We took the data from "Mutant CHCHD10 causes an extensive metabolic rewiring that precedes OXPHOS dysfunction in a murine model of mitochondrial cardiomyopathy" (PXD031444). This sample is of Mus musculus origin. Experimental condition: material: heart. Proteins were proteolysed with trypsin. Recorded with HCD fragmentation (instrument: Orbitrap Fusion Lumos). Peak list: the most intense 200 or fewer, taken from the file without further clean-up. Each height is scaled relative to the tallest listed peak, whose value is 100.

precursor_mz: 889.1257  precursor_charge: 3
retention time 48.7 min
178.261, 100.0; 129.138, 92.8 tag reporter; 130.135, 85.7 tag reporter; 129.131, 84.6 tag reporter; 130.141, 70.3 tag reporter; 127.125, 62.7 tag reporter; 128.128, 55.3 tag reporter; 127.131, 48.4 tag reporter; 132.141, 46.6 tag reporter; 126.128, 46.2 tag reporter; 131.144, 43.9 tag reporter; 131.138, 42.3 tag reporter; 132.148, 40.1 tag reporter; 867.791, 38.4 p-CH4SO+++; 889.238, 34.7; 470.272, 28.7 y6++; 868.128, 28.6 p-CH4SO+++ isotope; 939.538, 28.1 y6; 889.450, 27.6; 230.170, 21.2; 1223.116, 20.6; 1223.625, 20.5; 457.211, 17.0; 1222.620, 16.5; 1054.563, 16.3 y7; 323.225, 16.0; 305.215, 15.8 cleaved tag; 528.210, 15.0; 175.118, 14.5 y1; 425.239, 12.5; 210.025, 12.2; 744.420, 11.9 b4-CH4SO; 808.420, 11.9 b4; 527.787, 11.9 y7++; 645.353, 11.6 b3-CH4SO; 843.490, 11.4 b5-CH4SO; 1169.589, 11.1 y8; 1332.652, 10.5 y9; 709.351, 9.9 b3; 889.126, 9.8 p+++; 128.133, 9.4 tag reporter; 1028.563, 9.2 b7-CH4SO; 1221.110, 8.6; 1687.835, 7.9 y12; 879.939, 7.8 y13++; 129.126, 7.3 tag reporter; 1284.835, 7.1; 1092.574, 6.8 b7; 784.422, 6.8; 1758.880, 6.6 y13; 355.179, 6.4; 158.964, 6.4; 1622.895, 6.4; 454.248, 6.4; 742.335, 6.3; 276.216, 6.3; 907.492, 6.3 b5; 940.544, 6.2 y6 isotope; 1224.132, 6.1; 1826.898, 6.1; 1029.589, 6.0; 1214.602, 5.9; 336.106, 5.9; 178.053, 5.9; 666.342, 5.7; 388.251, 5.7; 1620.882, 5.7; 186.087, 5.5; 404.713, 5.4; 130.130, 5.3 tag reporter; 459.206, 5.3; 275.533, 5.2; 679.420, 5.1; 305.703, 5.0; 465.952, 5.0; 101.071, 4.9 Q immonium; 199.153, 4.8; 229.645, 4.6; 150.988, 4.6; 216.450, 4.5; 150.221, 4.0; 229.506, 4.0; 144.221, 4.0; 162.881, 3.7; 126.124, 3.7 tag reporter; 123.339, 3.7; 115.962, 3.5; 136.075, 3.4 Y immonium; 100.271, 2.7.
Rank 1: [TMTpro]-M[Oxidation]QEVVANLQYDDGSGMK[TMTpro]R (almost certain, 99%)
Mods: a TMTpro tag on the N-terminus, oxidation on M1 and a TMTpro tag on K17
Matched intensity: 68%
Cleavages seen: 10 of 17
From protein: DNA damage-binding protein 1 (Ddb1, Q3U1J4)
Taxon: Mus musculus
Observed mass: 2664.355 Da
Stretches of unproven order: M1-E3, L8-Q9, G13-K17